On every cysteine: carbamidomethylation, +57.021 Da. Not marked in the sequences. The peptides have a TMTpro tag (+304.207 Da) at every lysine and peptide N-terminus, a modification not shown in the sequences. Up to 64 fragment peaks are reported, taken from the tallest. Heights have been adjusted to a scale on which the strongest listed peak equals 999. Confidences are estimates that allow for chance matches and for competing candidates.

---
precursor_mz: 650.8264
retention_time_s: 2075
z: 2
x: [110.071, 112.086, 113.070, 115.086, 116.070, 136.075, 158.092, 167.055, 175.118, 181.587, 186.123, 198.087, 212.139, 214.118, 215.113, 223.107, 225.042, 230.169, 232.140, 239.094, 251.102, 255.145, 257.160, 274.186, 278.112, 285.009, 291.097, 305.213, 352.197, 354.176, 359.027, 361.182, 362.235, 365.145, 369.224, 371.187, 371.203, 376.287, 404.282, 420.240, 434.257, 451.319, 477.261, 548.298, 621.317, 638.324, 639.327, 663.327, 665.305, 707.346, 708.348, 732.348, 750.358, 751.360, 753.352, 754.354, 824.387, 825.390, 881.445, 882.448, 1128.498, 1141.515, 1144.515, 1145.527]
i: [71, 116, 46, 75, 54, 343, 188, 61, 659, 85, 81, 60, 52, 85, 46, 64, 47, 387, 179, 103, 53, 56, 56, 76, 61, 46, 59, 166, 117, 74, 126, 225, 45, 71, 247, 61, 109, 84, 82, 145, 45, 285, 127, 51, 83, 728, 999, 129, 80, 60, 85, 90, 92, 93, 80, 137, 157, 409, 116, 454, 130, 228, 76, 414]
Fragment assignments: y1 +R (175.118), y2 +V (274.186), y5 +SYN (638.324), y6 +N(deam) (753.352), y7 +A (824.387), b1 +G (362.235), b2 +D (477.261), b3 +A (548.298), b4 +N(deam) (663.327), b5 +S (750.358), y1-NH3 (158.092), y2-NH3 (257.160), y3-NH3 (371.203), b5-H2O (732.348), int SYN (365.145), immonium R-NH3 (112.086), immonium Y (136.075), whole tag (305.213)
Putative peptide: GDAN(deam)SYNVR - 0.99
PTMs: deamidation on N4
Formula: C48[13C]7H86N14[15N]2O20
Theoretical neutral mass: 1299.6380 Da
Precursor error: +0.2 ppm
Share of listed intensity explained: 33%
Bond coverage: 7 of 8
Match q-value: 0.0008
Protein: Ephrin type-A receptor 2 (Epha2, Q03145)
Position in protein: 478-486
Protein's organism: Mus musculus
Order taken from the database: Y6-N7

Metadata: Derived from Mus musculus. Sample details: material: chondrocytes; extract: total protein (unenriched); fraction: 10. The peptides result from digestion with trypsin. Run on Orbitrap Fusion Lumos.